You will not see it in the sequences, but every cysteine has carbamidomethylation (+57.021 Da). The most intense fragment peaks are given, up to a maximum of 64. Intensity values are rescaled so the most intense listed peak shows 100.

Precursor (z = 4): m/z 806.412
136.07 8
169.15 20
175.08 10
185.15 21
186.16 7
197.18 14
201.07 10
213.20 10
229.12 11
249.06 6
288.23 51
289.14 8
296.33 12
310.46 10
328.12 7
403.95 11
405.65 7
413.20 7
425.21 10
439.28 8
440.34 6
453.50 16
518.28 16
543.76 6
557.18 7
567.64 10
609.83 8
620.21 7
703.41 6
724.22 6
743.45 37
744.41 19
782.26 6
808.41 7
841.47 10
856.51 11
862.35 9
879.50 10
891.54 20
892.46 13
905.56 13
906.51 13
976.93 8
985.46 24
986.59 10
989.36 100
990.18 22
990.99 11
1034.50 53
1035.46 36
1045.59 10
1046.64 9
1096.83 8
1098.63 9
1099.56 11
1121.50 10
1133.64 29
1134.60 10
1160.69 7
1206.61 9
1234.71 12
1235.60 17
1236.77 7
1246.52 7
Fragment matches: 175.08 = y(1) +R, 288.23 = y(2) +I, 743.45 = y(6), 856.51 = y(7) +I, 985.46 = y(8) +E, 1098.63 = y(9) +I, 1235.60 = y(10) +H, 841.47 = y(14)++, 989.36 = y(17)++ +PVV, 1045.59 = y(18)++ +L, 620.21 = b(5), 403.95 = b(7)++ +AD, 905.56 = b(8) +V, 453.50 = b(8)++, 1034.50 = b(9) +E, 1133.64 = b(10) +V, 567.64 = b(10)++, 744.41 = y(6) isotope, 986.59 = y(8) isotope, 1035.46 = b(9) isotope, 1134.60 = b(10) isotope, 1236.77 = y(10) isotope
Call: RQTSFADVEVLPVVETTDHIEIPENDIR (99%)
Mods: none
Formula: C140H224N38O49
Share of listed intensity explained: 54%
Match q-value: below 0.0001
Observed mass: 3221.619 Da
Residues the ladder does not order: R1-F5, A6-D7, P12-V14, E15-D18, P23-D26

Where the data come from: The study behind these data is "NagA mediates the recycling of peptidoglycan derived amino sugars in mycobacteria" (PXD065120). This sample is of Mycolicibacterium smegmatis origin. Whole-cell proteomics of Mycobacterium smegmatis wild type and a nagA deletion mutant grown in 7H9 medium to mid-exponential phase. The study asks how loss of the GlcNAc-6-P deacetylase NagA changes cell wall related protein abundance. The sample: material: whole cells; medium: Middlebrook 7H9; time: mid-exponential phase (OD600 0.8); genotype: wild type. Cleaved with trypsin. Note that the instrument was Orbitrap Fusion. Fragment masses are of low resolution, good to about 0.5 m/z.